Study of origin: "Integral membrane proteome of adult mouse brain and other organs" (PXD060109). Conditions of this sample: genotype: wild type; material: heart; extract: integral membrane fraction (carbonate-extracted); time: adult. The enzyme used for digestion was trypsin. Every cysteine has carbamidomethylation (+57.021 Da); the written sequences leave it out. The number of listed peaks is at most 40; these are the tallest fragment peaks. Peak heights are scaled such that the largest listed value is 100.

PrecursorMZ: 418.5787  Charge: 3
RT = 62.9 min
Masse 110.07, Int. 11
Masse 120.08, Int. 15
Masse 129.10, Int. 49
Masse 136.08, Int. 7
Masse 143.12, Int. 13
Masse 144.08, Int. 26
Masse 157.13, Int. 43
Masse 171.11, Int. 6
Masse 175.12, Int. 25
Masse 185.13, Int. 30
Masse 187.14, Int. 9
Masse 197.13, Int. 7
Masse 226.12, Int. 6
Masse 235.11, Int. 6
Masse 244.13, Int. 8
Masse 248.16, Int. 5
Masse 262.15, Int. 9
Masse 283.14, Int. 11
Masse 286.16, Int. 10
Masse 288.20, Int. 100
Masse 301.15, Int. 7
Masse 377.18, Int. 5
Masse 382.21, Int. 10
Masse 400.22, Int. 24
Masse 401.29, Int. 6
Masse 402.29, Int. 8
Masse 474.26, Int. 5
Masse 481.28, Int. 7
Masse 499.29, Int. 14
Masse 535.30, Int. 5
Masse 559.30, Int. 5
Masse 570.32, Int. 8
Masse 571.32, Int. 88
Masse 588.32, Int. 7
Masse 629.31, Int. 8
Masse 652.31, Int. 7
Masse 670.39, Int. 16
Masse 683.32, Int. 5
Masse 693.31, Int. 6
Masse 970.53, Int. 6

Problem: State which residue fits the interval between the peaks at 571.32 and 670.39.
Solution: Gap: 99.07 | Match: valine (V) | Residue mass: 99.07

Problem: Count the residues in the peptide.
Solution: 12 residues long.

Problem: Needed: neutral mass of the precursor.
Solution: 1252.714 Da, obtained as 3 × (m/z − 1.00728).

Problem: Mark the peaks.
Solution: 175.12 [y1 +R]; 288.20 [y2 +I]; 474.26 [y4 +AD]; 571.32 [y5 +P]; 286.16 [y5++]; 670.39 [y6 +V]; 970.53 [y9 +GDK]; 535.30 [y10++ +V]; 185.13 [b2 +IA]; 157.13 [a2]; 143.12 [int(AV-CO)]; 171.11 [int(AV)]; 197.13 [int(VP)]; 244.13 [int(DK)]; 301.15 [int(GDK)]; 400.22 [int(VGDK)]

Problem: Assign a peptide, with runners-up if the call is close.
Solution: IAVGDKVPADIR (prob. 99%)

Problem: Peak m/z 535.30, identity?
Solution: The peak at m/z 535.30 is y10++: the last 10 residues (VGDKVPADIR), charge 2+.